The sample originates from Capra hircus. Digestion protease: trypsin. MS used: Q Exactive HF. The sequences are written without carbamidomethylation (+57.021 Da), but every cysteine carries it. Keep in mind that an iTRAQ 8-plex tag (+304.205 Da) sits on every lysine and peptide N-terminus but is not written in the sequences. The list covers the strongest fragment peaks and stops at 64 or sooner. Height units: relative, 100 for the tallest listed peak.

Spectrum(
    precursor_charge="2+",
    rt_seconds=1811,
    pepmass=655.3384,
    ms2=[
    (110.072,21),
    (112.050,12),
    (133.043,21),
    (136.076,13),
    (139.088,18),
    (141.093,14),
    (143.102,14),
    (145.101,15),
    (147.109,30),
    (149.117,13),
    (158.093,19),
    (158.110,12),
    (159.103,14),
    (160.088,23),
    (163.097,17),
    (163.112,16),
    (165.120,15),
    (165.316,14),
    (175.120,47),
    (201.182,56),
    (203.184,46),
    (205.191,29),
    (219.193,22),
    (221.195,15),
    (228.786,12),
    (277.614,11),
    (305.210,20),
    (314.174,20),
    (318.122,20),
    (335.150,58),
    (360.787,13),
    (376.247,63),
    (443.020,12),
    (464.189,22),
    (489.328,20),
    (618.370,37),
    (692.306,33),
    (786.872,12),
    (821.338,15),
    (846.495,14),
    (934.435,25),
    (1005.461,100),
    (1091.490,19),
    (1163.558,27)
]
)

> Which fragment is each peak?
133.043 immonium C(cam), 158.093 y(1)-NH3, 175.120 y(1), 305.210 whole tag, 318.122 y(2)-NH3, 335.150 y(2), 376.247 b(1), 464.189 y(3), 489.328 b(2), 618.370 b(3), 692.306 y(5), 821.338 y(6), 846.495 b(5), 934.435 y(7)

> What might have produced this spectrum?
  ALEVEECR | confident, 99%

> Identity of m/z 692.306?
At m/z 692.306: y(5), corresponding to the last 5 residues (VEECR), charge 1+.

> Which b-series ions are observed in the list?
b1, b2, b3 and b5.